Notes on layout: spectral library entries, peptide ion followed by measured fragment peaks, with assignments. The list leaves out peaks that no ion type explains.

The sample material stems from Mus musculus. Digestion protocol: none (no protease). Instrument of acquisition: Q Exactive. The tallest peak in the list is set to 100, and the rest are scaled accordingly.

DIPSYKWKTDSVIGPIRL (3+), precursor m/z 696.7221
136.075 13 Imm-Y
159.091 3 Imm-W
185.092 5 PS internal
201.123 43 a2
229.118 7 b2
292.165 2 YK internal
330.143 2 PSY-H2O internal
348.154 2 PSY internal
476.250 4 PSYK internal
498.339 9 y4
555.361 27 y5
662.329 3 PSYKW internal
668.443 21 y6
767.512 2 y7
838.483 2 y14++
854.545 4 y8
969.576 3 y9
1070.615 5 y10
1198.717 3 y11
1384.798 5 y12
1512.894 4 y13
1762.984 7 y15
1842.029 10 y16-H2O
1860.031 100 y16
2088.142 12 parent
Confidence in the match: 0.99

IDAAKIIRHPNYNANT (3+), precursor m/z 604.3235
102.055 17 y1-H2O
110.071 13 Imm-H
120.066 22 y1
136.075 19 Imm-Y
200.138 5 AK internal
201.122 10 a2
216.097 13 y2-H2O
217.081 21 y2-NH3
229.117 20 b2
234.108 5 y2
300.155 12 b3
696.888 11 b12++
697.383 17 b12++ isotope
1018.616 16 b9
1229.709 16 b11
1506.813 100 b13
1577.851 89 b14
1680.842 8 y15-NH3
1691.882 56 b15
Confidence in the match: 0.99